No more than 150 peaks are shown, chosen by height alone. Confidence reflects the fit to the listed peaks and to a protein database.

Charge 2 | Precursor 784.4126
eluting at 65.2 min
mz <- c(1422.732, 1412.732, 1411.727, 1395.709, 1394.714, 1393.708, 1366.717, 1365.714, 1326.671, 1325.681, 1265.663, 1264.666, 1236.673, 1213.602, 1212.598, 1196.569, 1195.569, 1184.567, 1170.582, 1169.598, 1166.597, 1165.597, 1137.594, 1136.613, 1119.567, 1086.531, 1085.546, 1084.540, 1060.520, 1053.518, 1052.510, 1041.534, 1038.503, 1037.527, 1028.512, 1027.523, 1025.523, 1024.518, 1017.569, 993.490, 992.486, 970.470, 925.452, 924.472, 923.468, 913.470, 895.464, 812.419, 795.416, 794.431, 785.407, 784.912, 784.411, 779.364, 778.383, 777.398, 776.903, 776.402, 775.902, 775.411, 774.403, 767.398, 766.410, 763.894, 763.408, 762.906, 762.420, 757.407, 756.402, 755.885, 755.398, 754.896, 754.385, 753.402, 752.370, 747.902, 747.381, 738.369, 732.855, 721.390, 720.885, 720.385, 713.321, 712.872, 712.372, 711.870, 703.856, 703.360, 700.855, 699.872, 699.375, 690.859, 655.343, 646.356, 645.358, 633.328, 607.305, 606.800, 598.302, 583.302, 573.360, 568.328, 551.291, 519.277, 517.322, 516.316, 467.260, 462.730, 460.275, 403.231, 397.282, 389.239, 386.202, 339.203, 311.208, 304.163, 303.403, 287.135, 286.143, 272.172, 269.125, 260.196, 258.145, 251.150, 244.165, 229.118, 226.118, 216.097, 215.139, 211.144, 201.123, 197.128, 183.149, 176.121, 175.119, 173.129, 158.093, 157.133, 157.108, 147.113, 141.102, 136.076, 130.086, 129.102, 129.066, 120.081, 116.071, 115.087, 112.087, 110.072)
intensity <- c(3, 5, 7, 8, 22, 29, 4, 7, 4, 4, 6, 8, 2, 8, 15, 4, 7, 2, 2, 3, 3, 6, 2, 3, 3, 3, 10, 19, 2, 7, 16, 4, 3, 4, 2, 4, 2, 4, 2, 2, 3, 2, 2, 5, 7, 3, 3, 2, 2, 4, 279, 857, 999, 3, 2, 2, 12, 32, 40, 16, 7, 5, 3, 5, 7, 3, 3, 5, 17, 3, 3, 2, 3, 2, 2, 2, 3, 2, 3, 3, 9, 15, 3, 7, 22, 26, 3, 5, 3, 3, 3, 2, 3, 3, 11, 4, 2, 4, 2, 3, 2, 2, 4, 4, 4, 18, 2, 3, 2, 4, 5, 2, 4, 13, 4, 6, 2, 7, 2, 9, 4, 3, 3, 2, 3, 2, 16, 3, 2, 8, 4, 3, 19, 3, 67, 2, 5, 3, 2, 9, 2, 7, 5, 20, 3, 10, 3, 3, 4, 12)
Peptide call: GAPIQGNREELVER, probability 99%
Elemental formula: C65H110N22O23
Theoretical neutral mass: 1566.8114 Da
Error: -0.5 ppm
Share of listed intensity explained: 90%
Bonds covered: 10 of 13
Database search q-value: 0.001
From protein: Splicing factor 3B subunit 2 (SF3B2, Q13435)
Position in protein: 40-53
Organism: Homo sapiens
Order not fixed by the main ion series: G1-A2, G6-R8
Labelled peaks: parent 2+ at 784.41, parent 2+ 13C at 784.91, parent 2+ 13C2 at 785.41, y1 at 175.12, parent-NH3 2+ at 775.90, parent-NH3 2+ 13C at 776.40, b13 at 1393.71, y12-NH3 2+ at 711.87, b13 13C at 1394.71, y12-NH3 2+ 13C at 712.37, y9-NH3 at 1084.54, int. PI-CO at 183.15, y4 at 516.32, y6-H2O at 756.40, b10 at 1052.51, parent-H2O 2+ at 775.41, b3 at 226.12, y10-NH3 at 1212.60, y12 2+ at 720.39, b4 at 339.20, parent-NH3 2+ 13C2 at 776.90, y5 at 645.36, y9-NH3 13C at 1085.55, y12 2+ 13C at 720.89, y10-NH3 13C at 1213.60, int. PI at 211.14, b12 at 1264.67, b13 13C2 at 1395.71, y2-NH3 at 287.14, b10 13C at 1053.52, y6 at 774.40, b9 at 923.47, a13 at 1365.71, y12-NH3 2+ 13C2 at 712.87, b12 13C at 1265.66, y2 at 304.16, b11 at 1165.60, y1-NH3 at 158.09, b9 13C at 924.47, y6-H2O 13C at 757.41, a4 at 311.21, a10 at 1024.52, a13 13C at 1366.72, y11-NH3 at 1325.68, y3 at 403.23, b8 at 794.43, y8-NH3 at 1027.52, y10-NH3 2+ at 606.80, y9 2+ at 551.29, Imm-R-NH3 at 112.09, y3-NH3 at 386.20, int. VE-CO at 201.12, y4 13C at 517.32, b11 13C at 1166.60, y12 2+ 13C2 at 721.39, b2 at 129.07, y1 13C at 176.12, b11 2+ at 583.30, y7-NH3 at 913.47, y5 13C at 646.36, y13-NH3 2+ at 747.38, y12-NH3 at 1422.73, int. VE at 229.12, a12 at 1236.67, b5 at 467.26, y10-NH3 2+ 13C at 607.31, y1-H2O at 157.11, parent-NH3 2+ 13C3 at 777.40, a10 13C at 1025.52

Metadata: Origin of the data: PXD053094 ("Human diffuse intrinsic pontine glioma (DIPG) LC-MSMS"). The biological material was derived from Homo sapiens. Sample conditions: material: anti-Flag immunoprecipitate from whole-cell lysate; extract: Flag affinity pull-down, SDS-PAGE gel bands. Protein cleavage by trypsin. Instrument = Q Exactive HF; fragmentation = HCD.